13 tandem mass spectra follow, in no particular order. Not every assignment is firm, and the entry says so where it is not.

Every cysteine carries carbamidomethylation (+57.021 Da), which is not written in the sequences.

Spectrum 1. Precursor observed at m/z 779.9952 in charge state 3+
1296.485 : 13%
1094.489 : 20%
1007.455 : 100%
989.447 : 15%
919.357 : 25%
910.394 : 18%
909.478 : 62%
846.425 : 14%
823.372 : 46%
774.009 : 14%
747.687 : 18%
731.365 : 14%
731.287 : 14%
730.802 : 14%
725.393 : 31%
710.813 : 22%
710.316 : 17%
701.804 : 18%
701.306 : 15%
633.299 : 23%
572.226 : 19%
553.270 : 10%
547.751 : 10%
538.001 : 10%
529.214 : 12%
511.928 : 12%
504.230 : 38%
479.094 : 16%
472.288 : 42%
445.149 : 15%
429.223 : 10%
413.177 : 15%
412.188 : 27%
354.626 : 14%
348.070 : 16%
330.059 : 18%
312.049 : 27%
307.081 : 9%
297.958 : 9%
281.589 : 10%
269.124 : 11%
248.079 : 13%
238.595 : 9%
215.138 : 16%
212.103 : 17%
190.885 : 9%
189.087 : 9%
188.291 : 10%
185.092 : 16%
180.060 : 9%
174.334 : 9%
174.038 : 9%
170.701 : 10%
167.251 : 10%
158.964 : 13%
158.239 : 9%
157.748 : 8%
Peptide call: unknown

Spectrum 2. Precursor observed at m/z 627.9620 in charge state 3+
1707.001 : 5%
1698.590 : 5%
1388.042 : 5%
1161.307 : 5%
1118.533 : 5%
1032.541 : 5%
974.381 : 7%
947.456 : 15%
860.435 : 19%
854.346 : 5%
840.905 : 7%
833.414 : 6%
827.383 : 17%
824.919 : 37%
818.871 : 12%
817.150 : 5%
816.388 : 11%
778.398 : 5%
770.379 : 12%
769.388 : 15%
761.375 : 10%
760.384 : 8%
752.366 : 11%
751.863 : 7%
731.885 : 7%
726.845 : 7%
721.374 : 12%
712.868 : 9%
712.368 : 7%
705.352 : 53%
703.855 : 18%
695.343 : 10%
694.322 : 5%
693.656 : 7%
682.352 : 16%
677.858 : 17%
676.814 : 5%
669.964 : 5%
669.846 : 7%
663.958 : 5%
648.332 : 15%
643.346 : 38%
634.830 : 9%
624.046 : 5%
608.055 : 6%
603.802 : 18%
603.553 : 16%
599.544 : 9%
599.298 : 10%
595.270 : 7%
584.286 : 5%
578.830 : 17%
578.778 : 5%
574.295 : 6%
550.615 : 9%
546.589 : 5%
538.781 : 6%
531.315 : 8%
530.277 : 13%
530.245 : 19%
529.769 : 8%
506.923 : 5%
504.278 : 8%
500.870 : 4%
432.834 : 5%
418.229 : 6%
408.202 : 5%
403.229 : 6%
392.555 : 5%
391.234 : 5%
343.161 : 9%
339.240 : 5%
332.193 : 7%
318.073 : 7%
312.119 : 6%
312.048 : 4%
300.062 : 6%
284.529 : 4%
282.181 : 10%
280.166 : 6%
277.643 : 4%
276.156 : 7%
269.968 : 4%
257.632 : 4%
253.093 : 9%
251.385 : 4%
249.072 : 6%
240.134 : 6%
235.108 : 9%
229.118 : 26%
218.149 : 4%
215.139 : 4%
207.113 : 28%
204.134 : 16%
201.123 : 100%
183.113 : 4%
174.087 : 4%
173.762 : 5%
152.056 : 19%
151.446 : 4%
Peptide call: DINSS[Phospho]PLKNQGGSTANAK
Reliability: 0.99
Fragment ions: 201.123 [a2]; 705.352 [y8]; 643.346 [y13++]; 229.118 [b2]; 677.858 [y14-H3PO4++]; 827.383 [y16++]; 648.332 [y7]; 947.456 [y10]; 721.374 [y15-H3PO4++]; 818.871 [y16-NH3++]; 816.388 [y9-NH3]; 343.161 [b3]; 634.830 [y13-NH3++]; 504.278 [y5]; 529.769 [y11-NH3++]; 332.193 [y3]; 726.845 [y14++]; 833.414 [y9]; 403.229 [y4]; 339.240 [internal PLK]; 778.398 [y16-H3PO4++]; 408.202 [y9-H2O++]; 218.149 [y2]

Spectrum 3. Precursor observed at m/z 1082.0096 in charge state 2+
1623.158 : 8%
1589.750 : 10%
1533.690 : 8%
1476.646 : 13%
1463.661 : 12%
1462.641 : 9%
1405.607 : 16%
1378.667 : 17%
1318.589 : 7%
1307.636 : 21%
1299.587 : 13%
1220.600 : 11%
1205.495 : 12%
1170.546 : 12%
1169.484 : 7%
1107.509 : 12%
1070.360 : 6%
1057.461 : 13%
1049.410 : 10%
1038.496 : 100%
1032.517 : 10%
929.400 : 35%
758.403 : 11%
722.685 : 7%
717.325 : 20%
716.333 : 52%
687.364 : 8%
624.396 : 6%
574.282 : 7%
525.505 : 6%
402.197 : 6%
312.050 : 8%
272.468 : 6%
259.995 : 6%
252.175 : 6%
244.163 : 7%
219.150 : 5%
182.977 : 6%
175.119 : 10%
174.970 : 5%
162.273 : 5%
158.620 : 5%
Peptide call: none found

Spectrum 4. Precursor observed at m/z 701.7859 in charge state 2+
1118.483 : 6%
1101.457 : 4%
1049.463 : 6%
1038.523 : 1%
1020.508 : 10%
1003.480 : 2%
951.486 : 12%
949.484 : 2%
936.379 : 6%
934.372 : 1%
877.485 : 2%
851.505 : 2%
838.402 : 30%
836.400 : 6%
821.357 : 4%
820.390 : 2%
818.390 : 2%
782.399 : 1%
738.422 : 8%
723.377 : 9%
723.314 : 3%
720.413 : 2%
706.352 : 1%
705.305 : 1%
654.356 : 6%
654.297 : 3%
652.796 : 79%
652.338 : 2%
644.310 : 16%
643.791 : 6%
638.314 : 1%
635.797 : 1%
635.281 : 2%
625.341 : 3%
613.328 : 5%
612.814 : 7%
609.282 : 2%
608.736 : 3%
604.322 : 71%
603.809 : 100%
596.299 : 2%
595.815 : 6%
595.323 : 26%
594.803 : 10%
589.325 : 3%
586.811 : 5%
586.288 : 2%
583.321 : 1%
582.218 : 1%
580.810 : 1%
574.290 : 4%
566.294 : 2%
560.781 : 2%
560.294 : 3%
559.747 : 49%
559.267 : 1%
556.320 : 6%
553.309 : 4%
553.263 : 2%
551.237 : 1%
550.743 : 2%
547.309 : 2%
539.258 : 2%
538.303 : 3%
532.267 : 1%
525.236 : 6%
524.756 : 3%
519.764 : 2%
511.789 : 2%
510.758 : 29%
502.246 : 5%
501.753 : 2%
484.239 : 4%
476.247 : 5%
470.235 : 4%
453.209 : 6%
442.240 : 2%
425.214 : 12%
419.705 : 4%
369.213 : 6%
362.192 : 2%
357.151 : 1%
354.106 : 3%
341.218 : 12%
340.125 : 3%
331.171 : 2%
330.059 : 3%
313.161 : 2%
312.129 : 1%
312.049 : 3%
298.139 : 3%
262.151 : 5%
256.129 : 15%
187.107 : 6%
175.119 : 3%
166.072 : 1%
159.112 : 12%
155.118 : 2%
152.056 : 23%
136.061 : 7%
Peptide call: SVS[Phospho]IDS[Phospho]TKYSR
Reliability: 0.98
Fragment ions: 652.796 [prec-H3PO4++]; 559.747 [y9-H3PO4++]; 838.402 [y7-H3PO4]; 256.129 [b3-H3PO4]; 951.486 [y8-H3PO4]; 159.112 [a2]; 425.214 [y3]; 723.377 [y6-H3PO4]; 936.379 [y7]; 187.107 [b2]; 1118.483 [y9-H3PO4]; 525.236 [y8++]; 654.356 [y5]; 1049.463 [y8]; 369.213 [b4-H3PO4]; 476.247 [y8-H3PO4++]; 262.151 [y2]; 821.357 [y6]; 484.239 [b5-H3PO4]; 419.705 [y7-H3PO4++]; 553.309 [y4]; 608.736 [y9++]; 354.106 [b3]; 175.119 [y1]; 609.282 [y10-H3PO4++]; 362.192 [y6-H3PO4++]; 582.218 [b5]

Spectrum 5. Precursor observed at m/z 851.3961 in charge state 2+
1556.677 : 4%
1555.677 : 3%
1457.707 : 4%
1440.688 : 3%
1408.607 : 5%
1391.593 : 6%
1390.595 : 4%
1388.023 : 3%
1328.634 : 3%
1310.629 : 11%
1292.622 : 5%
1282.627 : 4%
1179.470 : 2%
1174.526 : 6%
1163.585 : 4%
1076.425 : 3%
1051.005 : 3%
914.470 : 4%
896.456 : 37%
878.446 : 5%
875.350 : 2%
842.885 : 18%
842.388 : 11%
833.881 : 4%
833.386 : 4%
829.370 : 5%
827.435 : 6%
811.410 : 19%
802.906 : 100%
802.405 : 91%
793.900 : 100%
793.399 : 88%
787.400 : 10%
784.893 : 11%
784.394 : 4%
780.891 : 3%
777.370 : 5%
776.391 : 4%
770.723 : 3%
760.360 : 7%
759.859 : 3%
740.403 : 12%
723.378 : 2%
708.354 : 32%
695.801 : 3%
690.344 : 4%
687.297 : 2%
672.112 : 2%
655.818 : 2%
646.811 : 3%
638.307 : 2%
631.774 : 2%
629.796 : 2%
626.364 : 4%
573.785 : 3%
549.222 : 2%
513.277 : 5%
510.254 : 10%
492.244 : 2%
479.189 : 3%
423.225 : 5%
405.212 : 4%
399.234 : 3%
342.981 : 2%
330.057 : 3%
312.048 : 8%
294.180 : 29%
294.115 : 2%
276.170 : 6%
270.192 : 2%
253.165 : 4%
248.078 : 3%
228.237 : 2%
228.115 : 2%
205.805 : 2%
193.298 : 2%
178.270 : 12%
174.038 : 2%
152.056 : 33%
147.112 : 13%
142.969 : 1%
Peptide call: LRENLNSS[Phospho]PTSEFK
Reliability: 0.98
Fragment ions: 802.906 [prec-H3PO4++ isotope]; 802.405 [prec-H3PO4++]; 896.456 [b8-H3PO4]; 708.354 [y6]; 294.180 [y2]; 842.885 [prec-NH3++]; 147.112 [y1]; 740.403 [b6]; 842.388 [prec-H2O++]; 1310.629 [b12-H3PO4]; 510.254 [y4]; 1174.526 [b10-H2O]; 827.435 [b7]; 1391.593 [b12-H2O isotope]; 276.170 [y2-H2O]; 1408.607 [b12]; 513.277 [b4]; 777.370 [y7-H3PO4]; 423.225 [y3]; 405.212 [y3-H2O]; 1390.595 [b12-H2O]; 626.364 [b5]; 1556.677 [b13 isotope]; 690.344 [y6-H2O]; 253.165 [b2-NH3]; 1457.707 [b13-H3PO4]; 1076.425 [y9]; 399.234 [b3]; 1555.677 [b13]; 695.801 [b12-H2O++]; 875.350 [y7]; 631.774 [b11-NH3++]; 492.244 [y4-H2O]; 270.192 [b2]; 655.818 [b12-H3PO4++]; 723.378 [b6-NH3]

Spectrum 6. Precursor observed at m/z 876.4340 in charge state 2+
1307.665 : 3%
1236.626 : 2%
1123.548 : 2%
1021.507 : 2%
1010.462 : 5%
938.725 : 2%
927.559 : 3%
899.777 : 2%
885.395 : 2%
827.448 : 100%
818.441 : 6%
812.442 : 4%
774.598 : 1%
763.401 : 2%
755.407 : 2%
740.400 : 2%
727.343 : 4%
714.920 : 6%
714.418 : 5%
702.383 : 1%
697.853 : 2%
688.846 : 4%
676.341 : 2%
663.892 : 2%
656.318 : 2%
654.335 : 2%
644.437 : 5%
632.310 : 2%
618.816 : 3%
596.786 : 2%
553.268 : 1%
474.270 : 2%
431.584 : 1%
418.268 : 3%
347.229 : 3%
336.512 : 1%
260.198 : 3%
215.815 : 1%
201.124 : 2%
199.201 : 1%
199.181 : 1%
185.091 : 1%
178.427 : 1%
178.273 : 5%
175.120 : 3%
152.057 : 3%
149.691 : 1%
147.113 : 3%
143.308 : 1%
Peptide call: [Acetyl]-S[Phospho]DTKRDPADLLASLK
Reliability: 0.95
Fragment ions: 827.448 [prec-H3PO4++]; 714.920 [y13++ isotope]; 1010.462 [b9-H3PO4]; 644.437 [y6]; 714.418 [y13++]; 727.343 [b6-H3PO4]; 927.559 [y9]; 347.229 [y3]; 1307.665 [b12-H3PO4]; 147.113 [y1]; 418.268 [y4]; 260.198 [y2]; 618.816 [b11-H3PO4++]; 654.335 [b12-H3PO4++]; 697.853 [b13-H3PO4++]; 1123.548 [b10-H3PO4]; 663.892 [y12++]; 1236.626 [b11-H3PO4]; 201.124 [internal SL]

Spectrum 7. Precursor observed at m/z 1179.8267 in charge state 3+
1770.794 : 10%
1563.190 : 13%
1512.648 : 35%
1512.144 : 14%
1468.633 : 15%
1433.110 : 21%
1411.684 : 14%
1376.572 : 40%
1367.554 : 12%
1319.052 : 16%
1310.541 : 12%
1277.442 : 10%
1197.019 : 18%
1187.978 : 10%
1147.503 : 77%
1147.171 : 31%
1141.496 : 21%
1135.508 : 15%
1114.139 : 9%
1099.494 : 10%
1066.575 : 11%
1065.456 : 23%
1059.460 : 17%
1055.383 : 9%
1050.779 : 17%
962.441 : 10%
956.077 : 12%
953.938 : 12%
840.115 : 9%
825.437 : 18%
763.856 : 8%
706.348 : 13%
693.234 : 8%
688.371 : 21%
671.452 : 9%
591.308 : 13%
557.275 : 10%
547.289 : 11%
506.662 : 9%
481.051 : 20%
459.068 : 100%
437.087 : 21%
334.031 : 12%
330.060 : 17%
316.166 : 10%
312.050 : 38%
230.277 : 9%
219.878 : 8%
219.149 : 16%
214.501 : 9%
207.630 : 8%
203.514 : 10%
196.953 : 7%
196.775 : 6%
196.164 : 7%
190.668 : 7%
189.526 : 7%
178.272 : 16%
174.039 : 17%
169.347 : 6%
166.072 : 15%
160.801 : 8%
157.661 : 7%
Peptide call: VFS[Phospho]TSAIDEDNENEHQDDTEDQIHKEQQR
Reliability: 0.75
Next best: VFST[Phospho]SAIDEDNENEHQDDTEDQIHKEQQR 0.15; VFSTS[Phospho]AIDEDNENEHQDDTEDQIHKEQQR 0.10
Fragment ions (top candidate): 1147.503 [prec-H3PO4+++ isotope]; 1376.572 [y22++]; 1512.648 [y25++ isotope]; 1147.171 [prec-H3PO4+++]; 1433.110 [y23++]; 688.371 [y5]; 825.437 [y6]; 1197.019 [y19++]; 1319.052 [y21++]; 219.149 [a2]; 1468.633 [y24++]; 1411.684 [y11]; 1512.144 [y25++]; 591.308 [y9++]; 706.348 [y11++]; 1310.541 [y21-NH3++]; 953.938 [y15++]; 1367.554 [y22-H2O++]; 1066.575 [y8]; 316.166 [b3-H3PO4]; 1055.383 [b18-NH3++]; 763.856 [y12++]

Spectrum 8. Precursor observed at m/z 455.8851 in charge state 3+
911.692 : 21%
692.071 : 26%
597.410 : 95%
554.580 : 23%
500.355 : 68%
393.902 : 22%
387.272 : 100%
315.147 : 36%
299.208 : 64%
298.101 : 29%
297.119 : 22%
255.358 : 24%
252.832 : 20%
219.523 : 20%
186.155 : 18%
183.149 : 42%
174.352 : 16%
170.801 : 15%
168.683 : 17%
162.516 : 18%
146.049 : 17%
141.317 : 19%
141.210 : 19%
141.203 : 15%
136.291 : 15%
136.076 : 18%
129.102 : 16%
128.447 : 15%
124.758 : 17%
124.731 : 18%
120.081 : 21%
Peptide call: unidentified

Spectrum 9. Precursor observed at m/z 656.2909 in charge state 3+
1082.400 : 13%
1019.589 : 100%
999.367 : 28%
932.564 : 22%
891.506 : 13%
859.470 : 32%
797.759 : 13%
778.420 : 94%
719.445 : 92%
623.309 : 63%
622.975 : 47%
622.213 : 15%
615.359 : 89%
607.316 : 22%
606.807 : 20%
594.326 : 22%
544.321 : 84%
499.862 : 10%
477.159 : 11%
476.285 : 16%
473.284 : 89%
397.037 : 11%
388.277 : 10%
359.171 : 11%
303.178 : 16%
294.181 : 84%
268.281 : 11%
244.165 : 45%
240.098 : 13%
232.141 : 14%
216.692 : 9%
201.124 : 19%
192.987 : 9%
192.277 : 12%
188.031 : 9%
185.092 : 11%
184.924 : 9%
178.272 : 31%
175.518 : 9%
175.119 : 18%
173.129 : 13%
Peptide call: unidentified

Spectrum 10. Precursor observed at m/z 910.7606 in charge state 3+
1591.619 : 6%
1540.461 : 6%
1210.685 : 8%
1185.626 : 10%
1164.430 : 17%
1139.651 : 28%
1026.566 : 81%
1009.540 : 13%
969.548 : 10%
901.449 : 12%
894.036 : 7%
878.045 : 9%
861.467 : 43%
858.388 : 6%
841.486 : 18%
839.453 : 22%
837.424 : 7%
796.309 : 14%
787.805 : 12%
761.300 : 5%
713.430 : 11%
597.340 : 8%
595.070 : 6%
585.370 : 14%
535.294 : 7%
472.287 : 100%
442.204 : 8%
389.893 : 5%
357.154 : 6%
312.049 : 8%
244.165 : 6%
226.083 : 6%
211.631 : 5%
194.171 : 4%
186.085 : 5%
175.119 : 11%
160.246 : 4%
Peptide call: no reliable match

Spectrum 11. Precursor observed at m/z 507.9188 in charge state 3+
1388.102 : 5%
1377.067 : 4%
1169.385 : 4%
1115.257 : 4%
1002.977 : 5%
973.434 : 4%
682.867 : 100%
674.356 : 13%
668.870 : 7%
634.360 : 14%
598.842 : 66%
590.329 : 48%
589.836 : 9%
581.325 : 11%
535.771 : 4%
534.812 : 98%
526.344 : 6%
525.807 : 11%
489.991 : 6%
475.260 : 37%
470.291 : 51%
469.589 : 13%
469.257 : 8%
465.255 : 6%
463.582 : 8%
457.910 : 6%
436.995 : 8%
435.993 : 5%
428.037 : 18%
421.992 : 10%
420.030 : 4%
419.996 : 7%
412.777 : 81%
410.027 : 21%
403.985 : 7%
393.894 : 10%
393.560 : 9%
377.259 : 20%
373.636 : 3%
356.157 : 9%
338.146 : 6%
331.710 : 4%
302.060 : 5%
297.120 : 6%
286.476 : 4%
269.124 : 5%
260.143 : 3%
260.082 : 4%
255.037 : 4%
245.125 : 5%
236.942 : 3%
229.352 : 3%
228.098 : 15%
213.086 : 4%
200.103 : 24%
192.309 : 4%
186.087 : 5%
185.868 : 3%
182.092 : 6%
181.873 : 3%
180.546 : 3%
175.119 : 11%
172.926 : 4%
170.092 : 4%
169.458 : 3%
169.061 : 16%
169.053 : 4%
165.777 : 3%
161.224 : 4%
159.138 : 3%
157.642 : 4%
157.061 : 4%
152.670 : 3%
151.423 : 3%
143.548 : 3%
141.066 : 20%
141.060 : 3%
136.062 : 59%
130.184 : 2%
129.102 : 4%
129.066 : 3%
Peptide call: SS[Phospho]AQEDAPIVIRR
Reliability: 0.80
Next best: S[Phospho]SAQEDAPIVIRR 0.15
Fragment ions (top candidate): 534.812 [y9++]; 412.777 [y7++]; 598.842 [y10++]; 470.291 [y8++]; 590.329 [y10-NH3++]; 475.260 [prec-H3PO4+++]; 200.103 [internal AQ]; 377.259 [y6++]; 228.098 [b3-H3PO4]; 634.360 [y11++]; 175.119 [y1]; 525.807 [y9-H2O++]; 589.836 [y10-H2O++]; 356.157 [b4-H3PO4]; 668.870 [y12-H3PO4++]; 526.344 [y4-NH3]; 157.061 [b2-H3PO4]; 255.037 [b2]

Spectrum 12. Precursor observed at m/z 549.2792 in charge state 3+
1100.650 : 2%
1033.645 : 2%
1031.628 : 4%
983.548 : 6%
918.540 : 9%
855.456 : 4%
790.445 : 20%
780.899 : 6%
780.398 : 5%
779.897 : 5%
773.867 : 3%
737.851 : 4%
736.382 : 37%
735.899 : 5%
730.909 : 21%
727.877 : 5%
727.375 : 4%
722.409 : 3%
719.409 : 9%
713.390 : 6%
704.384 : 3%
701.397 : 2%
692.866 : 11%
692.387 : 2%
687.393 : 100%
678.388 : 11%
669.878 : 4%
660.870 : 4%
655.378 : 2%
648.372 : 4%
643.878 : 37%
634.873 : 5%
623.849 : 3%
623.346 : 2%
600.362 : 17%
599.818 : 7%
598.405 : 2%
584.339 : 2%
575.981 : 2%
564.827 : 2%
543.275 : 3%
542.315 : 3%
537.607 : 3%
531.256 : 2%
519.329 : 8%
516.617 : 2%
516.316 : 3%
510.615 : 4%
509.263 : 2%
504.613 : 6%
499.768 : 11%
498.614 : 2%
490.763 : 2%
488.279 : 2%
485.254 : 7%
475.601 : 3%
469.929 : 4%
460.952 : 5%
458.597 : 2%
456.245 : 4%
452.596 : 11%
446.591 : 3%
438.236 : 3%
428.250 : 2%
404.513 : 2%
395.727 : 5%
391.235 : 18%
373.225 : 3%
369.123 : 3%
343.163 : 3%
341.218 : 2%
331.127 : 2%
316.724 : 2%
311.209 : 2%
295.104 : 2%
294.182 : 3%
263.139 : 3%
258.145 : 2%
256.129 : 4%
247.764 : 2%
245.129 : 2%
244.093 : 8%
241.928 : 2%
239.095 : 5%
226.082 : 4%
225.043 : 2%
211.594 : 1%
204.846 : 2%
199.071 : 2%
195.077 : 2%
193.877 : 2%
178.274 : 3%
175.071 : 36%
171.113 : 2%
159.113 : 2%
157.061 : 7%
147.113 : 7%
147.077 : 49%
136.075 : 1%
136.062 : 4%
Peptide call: SSSSVS[Phospho]LKAAEKPFK
Reliability: 0.98
Fragment ions: 687.393 [y13-H3PO4++]; 147.077 [a2]; 643.878 [y12-H3PO4++]; 736.382 [y13++]; 175.071 [b2]; 730.909 [y14-H3PO4++]; 790.445 [y7]; 391.235 [y3]; 600.362 [y11-H3PO4++]; 692.866 [y12++]; 719.409 [y6]; 918.540 [y8]; 244.093 [b3-H2O]; 519.329 [y4]; 157.061 [b2-H2O]; 147.113 [y1]; 599.818 [y10++]; 780.899 [y14++ 2nd isotope]; 395.727 [y7++]; 727.877 [y13-H2O++ isotope]; 780.398 [y14++ isotope]; 779.897 [y14++]; 648.372 [y5]; 1031.628 [y9]; 727.375 [y13-H2O++]; 516.316 [y9++]; 294.182 [y2]; 543.275 [prec-H2O+++]; 373.225 [y3-H2O]; 245.129 [internal PF]; 516.617 [prec-H3PO4+++]; 701.397 [y6-H2O]; 331.127 [b4-H2O]; 1100.650 [y10-H3PO4]; 258.145 [internal EK]

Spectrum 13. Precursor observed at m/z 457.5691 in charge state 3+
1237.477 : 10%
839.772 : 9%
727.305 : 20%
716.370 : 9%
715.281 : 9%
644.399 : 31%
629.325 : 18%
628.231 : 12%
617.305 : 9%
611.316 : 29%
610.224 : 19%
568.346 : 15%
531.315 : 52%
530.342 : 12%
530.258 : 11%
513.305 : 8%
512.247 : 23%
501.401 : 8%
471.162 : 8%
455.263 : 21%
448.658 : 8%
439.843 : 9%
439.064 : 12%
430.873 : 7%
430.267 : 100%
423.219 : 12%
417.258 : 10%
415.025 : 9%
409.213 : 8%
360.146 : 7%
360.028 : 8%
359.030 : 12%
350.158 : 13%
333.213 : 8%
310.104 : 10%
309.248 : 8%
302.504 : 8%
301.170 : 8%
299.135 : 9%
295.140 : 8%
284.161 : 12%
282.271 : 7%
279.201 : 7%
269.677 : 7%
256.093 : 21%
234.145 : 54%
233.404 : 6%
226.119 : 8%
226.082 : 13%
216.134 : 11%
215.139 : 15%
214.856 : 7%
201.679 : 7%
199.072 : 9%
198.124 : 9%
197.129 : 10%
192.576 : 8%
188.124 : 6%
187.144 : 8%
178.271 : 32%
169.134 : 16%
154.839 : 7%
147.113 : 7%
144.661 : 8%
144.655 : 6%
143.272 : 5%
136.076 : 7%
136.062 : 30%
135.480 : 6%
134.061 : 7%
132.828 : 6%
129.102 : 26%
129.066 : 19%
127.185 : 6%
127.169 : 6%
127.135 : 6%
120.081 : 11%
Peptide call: SS[Phospho]SKSAVITPVSK
Reliability: 0.35
Next best: SSS[Phospho]KSAVITPVSK 0.35; S[Phospho]SSKSAVITPVSK 0.20; SSSKS[Phospho]AVITPVSK 0.10
Fragment ions (top candidate): 430.267 [y4]; 234.145 [y2]; 531.315 [y5]; 644.399 [y6]; 129.102 [y1-H2O]; 727.305 [b7]; 610.224 [b6-H2O]; 629.325 [b7-H3PO4]; 628.231 [b6]; 284.161 [internal PVS]; 216.134 [y2-H2O]; 530.258 [b6-H3PO4]; 333.213 [y3]; 513.305 [y5-H2O]; 147.113 [y1]

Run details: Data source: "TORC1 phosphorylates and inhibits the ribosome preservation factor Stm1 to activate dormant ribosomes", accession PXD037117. The study's record names Saccharomyces cerevisiae and Homo sapiens. The instrument was Orbitrap Fusion Lumos.